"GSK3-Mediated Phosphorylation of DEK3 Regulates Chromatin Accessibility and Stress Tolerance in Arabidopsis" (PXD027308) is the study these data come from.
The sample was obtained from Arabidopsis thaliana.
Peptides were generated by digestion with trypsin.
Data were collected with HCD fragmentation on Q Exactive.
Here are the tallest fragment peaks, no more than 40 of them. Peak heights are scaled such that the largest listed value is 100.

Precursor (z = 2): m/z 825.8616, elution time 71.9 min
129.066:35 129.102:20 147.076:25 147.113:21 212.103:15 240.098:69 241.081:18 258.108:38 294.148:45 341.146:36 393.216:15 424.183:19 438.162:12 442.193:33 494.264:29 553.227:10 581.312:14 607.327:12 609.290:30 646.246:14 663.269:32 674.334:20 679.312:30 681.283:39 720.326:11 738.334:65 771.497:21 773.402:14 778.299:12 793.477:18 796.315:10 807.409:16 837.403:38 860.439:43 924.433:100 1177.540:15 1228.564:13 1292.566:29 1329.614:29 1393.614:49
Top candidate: EQTDD(-h2o)GVSVEDTVM(ox)K
Estimated confidence: weak
Other candidates: EQTD(-h2o)DGVSVEDTVM(ox)K (very weak)
Fragment annotation (top candidate): 147.113: y1, 294.148: y2, 393.216: y3, 494.264: y4, 609.290: y5, 738.334: y6, 837.403: y7, 924.433: y8, 1177.540: y11, 1292.566: y12, 1393.614: y13, 258.108: b2, 129.102: y1-H2O, 674.334: y6-CH4SO, 720.326: y6-H2O, 773.402: y7-CH4SO, 860.439: y8-CH4SO, 1228.564: y12-CH4SO, 1329.614: y13-CH4SO, 240.098: b2-H2O, 241.081: b2-NH3, 341.146: b3-H2O, 796.315: b8-H2O